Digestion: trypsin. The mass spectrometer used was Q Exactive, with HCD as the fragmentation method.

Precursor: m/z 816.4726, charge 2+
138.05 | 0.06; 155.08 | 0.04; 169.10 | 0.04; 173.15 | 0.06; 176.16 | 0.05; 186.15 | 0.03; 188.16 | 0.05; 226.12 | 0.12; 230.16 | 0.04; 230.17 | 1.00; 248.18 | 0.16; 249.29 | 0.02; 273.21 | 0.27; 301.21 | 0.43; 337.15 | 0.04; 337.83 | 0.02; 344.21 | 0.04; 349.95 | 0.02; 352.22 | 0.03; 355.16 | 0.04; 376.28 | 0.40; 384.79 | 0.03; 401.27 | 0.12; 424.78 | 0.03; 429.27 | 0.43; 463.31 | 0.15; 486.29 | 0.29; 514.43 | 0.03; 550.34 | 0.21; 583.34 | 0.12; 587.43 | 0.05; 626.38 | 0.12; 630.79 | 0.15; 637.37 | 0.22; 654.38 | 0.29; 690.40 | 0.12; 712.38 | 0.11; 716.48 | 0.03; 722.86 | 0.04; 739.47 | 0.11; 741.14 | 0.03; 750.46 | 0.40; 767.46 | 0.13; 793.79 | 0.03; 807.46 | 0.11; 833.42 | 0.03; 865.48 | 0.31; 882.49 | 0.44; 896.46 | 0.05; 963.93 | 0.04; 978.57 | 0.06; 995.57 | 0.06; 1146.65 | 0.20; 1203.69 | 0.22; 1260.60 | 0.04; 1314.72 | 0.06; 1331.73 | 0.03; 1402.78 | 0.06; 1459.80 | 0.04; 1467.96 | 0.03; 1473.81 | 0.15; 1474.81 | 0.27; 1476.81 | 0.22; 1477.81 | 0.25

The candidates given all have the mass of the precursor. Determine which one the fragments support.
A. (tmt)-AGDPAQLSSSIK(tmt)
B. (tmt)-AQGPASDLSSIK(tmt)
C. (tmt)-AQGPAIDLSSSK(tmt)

Choice C, (tmt)-AQGPAIDLSSSK(tmt). Compare the matched b and y ions: 5 for A, 10 for B and 18 for C.

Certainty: firm, 99%
Assignments: 155.08: internal-GP, 169.10: internal-PA, 226.12: internal-GPA, 230.17: tag ion, 273.21: a1, 301.21: b1, 376.28: y1, 401.27: a2, 429.27: b2, 463.31: y2, 486.29: b3, 550.34: y3, 583.34: b4, 626.38: a5, 637.37: y4, 654.38: b5, 739.47: a6, 750.46: y5, 767.46: b6, 807.46: precursor-H2O++, 865.48: y6, 882.49: b7, 978.57: y7, 995.57: b8, 1146.65: y9, 1203.69: y10, 1314.72: y11-NH3, 1331.73: y11